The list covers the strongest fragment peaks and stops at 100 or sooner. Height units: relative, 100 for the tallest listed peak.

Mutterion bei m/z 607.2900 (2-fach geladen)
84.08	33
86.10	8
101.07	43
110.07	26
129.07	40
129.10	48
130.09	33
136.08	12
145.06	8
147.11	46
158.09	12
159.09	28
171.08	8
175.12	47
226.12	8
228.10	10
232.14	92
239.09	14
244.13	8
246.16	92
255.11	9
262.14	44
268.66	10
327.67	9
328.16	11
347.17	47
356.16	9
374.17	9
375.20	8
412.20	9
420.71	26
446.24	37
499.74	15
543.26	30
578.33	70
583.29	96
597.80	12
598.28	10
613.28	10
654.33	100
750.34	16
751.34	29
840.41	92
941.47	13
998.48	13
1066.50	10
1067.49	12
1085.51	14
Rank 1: GASGTWAHAEAR - 99%
PTMs: none; Chemical formula: C51H76N18O17; Theoretical neutral mass: 1212.5636 Da; Error: +1.5 ppm; Bond coverage: 10 of 11; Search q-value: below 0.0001; From protein: Nucleotidyltransferase family protein (MXAN_2043, Q1DAQ1); Protein's organism: Myxococcus xanthus; Residues the ladder does not order: G1-A2
Peak annotations:
ion	m/z
y1	175.12
y2	246.16
y3	375.20
y4	446.24
y5	583.29
y6	654.33
y6^2	327.67
y7	840.41
y7^2	420.71
y8	941.47
y9	998.48
y9^2	499.74
y10	1085.51
y10^2	543.26
b2	129.07
b5	374.17
y1-NH3	158.09
y7-NH3^2	412.20
b4-H2O	255.11
b5-H2O	356.16
b7-H2O	613.28
b8-H2O	750.34
a2	101.07
precursor-H2O^2	598.28
SG internal	145.06
immonium H	110.07
immonium W	159.09

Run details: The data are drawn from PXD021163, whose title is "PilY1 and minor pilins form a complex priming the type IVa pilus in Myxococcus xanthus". Origin (species): Myxococcus xanthus DK 1622. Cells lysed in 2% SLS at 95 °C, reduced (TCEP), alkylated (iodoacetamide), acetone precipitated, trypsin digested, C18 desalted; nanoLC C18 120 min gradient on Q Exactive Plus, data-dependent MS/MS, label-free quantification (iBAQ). The sample: strain: DK1622 derivative. Digested with trypsin.